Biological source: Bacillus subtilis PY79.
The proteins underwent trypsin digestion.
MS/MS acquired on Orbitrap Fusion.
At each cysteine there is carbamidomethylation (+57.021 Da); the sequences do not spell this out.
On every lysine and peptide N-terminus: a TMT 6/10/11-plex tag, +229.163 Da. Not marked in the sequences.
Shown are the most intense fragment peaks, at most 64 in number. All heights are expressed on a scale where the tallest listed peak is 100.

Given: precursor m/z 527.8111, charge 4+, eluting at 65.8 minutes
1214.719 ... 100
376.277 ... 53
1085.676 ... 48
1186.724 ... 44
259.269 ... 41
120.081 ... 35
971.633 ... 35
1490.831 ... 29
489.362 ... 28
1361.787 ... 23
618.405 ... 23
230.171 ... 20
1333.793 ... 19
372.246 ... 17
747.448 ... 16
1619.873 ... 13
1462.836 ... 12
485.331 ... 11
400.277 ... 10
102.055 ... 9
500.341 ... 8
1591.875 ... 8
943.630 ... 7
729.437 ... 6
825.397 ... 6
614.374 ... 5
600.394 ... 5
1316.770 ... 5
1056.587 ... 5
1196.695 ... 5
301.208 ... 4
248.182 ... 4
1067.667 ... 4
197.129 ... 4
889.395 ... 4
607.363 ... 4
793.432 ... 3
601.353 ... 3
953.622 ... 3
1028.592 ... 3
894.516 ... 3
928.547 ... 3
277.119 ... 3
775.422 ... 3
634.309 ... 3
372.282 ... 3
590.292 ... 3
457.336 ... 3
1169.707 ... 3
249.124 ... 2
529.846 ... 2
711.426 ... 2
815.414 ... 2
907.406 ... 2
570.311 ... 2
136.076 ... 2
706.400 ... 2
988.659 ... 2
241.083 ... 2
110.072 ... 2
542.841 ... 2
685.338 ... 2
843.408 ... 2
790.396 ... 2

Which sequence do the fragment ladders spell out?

Precursor m/z 527.8111, charge 4+, neutral mass 2107.215 Da.

y ladder (C-terminus first), start = water + proton (19.018):
y1 376.277: +357.259 = K(+229.16)
y2 489.362: +113.085 = L/I
y3 618.405: +129.043 = E
y4 747.448: +129.043 = E
y5 894.516: +147.068 = F
Delta mass, final y ion to intact peptide (MH+): 1213.71 = an open gap

The b series goes from the N-terminus, and its starting value is a proton (1.007):
b1 301.208: +300.201 = A with the terminal +229.16
b2 372.246: +71.038 = A
b3 485.331: +113.085 = L/I
b4 614.374: +129.043 = E
b5 971.633: +357.259 = K(+229.16)
b6 1085.676: +114.043 = N
b7 1214.719: +129.043 = E
b8 1361.787: +147.068 = F
b9 1490.831: +129.044 = E
b10 1619.873: +129.042 = E
Spacing between the final b ion and MH+ minus water: 470.34 = possibly K(+229.16) + L/I (order not shown)

Matched peptide: AAIEKNEFEEIK. Calculated mass: 2107.213 Da. Note that the steps do not separate L from I.

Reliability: confident
Peak assignments: 102.055: E immonium, 120.081: F immonium, 230.171: tag ion, 249.124: EF-CO internal, 277.119: EF internal, 301.208: b1, 372.246: b2, 376.277: y1, 457.336: a3, 485.331: b3, 489.362: y2, 600.394: y3-H2O, 601.353: EKN internal, 614.374: b4, 618.405: y3, 729.437: y4-H2O, 747.448: y4, 894.516: y5, 953.622: b5-H2O, 971.633: b5, 1067.667: b6-H2O, 1085.676: b6, 1186.724: a7, 1214.719: b7, 1333.793: a8, 1361.787: b8, 1462.836: a9, 1490.831: b9, 1591.875: a10, 1619.873: b10